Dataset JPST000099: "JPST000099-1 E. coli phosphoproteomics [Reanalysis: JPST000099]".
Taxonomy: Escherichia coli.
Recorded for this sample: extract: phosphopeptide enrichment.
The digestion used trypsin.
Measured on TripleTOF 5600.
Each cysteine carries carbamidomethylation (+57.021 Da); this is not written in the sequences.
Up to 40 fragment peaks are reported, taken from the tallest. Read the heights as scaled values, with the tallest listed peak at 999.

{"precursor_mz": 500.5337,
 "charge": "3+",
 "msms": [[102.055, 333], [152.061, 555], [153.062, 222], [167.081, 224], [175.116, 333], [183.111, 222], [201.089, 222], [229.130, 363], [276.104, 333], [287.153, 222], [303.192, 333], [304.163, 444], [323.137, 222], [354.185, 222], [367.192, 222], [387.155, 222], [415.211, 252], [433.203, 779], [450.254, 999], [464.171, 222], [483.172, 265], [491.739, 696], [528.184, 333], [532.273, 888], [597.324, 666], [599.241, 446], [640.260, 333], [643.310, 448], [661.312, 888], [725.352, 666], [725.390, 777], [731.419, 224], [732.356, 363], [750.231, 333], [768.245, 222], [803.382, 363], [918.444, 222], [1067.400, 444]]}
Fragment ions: a1 (102.055); y1 (175.116); AE internal (201.089); y2 (304.163); y3 (433.203); b5-98 (528.184); y4 (532.273); b6-98 (599.241); y5-18 (643.310); y5 (661.312); y6 (732.356); b7-18 (750.231); b7 (768.245); y7 (803.382); b10 (1067.400)
Top candidate: EEES[Phospho]AAAAEVEER [confident]
Elemental formula: C56H91N16O30P
Calculated mass: 1498.5825 Da
Bond coverage: 7 of 12
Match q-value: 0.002
Species: Escherichia coli
Neutral mass: 1498.579 Da
Residues the ladder does not order: E1-A6